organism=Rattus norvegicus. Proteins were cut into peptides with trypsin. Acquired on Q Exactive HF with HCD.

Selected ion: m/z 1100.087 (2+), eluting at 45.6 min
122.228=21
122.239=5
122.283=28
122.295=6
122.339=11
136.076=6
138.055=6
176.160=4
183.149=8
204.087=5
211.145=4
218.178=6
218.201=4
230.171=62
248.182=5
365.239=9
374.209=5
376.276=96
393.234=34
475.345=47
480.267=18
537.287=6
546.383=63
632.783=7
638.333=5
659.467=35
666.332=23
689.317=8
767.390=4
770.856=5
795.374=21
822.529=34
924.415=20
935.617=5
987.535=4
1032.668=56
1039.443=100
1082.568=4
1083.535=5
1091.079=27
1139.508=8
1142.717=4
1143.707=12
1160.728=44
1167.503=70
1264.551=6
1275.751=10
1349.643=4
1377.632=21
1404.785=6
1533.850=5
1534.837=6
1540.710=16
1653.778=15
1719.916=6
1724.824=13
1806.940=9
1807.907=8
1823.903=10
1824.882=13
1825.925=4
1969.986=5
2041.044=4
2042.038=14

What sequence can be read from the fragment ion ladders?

Given a precursor m/z of 1100.087 and a charge of 2+, the neutral mass equals 2198.159 Da.

y series (read from the C-terminus; start 19.018, water plus a proton):
y1 376.276: +357.258 = K(+229.16)
y2 475.345: +99.069 = V
y3 546.383: +71.038 = A
y4 659.467: +113.084 = L/I
y5 822.529: +163.062 = Y
y6 935.617: +113.088 = L/I
y7 1032.668: +97.051 = P
y8 1160.728: +128.060 = Q
y9 1275.751: +115.023 = D
y10 1404.785: +129.034 = E
y(n) 1806.940: +402.155 = a gap of unknown composition
Taking the last y ion from MH+ leaves 392.23 = Y with the terminal +229.16

The b ions, taken from the N-terminus, build up from a proton (1.007):
b1 393.234: +392.227 = Y with the terminal +229.16
b2 480.267: +87.033 = S
b3 537.287: +57.020 = G
b4 666.332: +129.045 = E
b5 795.374: +129.042 = E
b6 924.415: +129.041 = E
b7 1039.443: +115.028 = D
b8 1167.503: +128.060 = Q
b9 1264.551: +97.048 = P
b10 1377.632: +113.081 = L/I
b11 1540.710: +163.078 = Y
b12 1653.778: +113.068 = L/I
b13 1724.824: +71.046 = A
b14 1823.903: +99.079 = V
Difference between MH+ less water and the last b ion: 357.25 = K(+229.16)

Peptide: (tmt)-YSGEEEDQPIYLAVK(tmt) | calculated mass: 2198.151 Da. Caveat: nothing in these steps tells L from I.

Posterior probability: 99%
Peak annotations:
136.08 Imm-Y
183.15 internal-PI-28
211.15 internal-PI
230.17 tag ion
365.24 a1
374.21 internal-PIY
376.28 y1
393.23 b1
475.35 y2
480.27 b2
537.29 b3
546.38 y3
638.33 a4
659.47 y4
666.33 b4
795.37 b5
822.53 y5
924.42 b6
935.62 y6
1032.67 y7
1039.44 b7
1091.08 p-18(2+)
1139.51 a8
1143.71 y8-17
1160.73 y8
1167.50 b8
1264.55 b9
1275.75 y9
1349.64 a10
1377.63 b10
1404.79 y10
1533.85 y11
1540.71 b11
1653.78 b12
1719.92 y13
1724.82 b13
1806.94 y14
1823.90 b14